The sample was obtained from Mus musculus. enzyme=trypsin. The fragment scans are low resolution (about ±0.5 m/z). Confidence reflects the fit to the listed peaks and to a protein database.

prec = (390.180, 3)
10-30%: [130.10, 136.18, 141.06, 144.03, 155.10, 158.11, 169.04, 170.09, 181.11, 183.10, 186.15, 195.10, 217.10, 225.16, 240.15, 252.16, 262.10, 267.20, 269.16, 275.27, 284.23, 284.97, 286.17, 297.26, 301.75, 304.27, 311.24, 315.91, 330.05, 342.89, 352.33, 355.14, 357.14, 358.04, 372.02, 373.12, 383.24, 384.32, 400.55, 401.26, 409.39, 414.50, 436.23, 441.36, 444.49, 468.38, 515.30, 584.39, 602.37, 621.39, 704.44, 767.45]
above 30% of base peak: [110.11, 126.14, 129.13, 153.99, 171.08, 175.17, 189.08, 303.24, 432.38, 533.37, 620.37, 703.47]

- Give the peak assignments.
  y1-NH3 (158.11); y1 (175.17); a2 (189.08); b2 (217.10); b5^2 (275.27); y2 (303.24); y3 (432.38); y7^2 (441.36); y4-H2O (515.30); y4 (533.37); y5 (620.37); y5 M+1 (621.39); y6 (767.45)

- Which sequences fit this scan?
  SEANM[Oxidation]STEKR [0.99]